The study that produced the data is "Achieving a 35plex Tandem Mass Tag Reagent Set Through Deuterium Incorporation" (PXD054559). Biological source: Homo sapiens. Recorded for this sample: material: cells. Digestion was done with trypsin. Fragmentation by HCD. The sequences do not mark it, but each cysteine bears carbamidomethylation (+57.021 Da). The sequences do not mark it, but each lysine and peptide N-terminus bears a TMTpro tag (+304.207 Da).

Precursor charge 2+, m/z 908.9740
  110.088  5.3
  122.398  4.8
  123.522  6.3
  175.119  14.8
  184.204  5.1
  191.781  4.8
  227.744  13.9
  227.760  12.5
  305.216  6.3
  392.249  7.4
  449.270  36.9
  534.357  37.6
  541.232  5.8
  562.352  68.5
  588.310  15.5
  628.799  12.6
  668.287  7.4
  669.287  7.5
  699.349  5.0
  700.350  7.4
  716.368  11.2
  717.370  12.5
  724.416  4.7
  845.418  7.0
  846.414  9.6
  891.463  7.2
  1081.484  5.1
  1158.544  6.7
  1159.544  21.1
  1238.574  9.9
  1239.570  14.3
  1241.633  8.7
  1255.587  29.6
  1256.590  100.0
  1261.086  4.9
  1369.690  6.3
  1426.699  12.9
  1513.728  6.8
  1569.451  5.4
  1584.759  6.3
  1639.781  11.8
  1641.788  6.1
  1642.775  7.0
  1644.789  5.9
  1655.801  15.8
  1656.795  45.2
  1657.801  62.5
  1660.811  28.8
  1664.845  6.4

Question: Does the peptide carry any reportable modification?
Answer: None.

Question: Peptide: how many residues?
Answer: Its length is 14 residues.

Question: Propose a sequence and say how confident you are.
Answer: SGLPPSEEQPTSQR, secure

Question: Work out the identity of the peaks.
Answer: 175.119: y1; 588.310: y5; 716.368: y6; 845.418: y7; 1158.544: y10; 1255.587: y11; 392.249: b1; 449.270: b2; 562.352: b3; 699.349: y6-NH3; 1238.574: y11-NH3; 534.357: a3; 668.287: int(PPSEEQ); 305.216: intact tag; 1239.570: y11-NH3 13C

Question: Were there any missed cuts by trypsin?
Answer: Count: 0.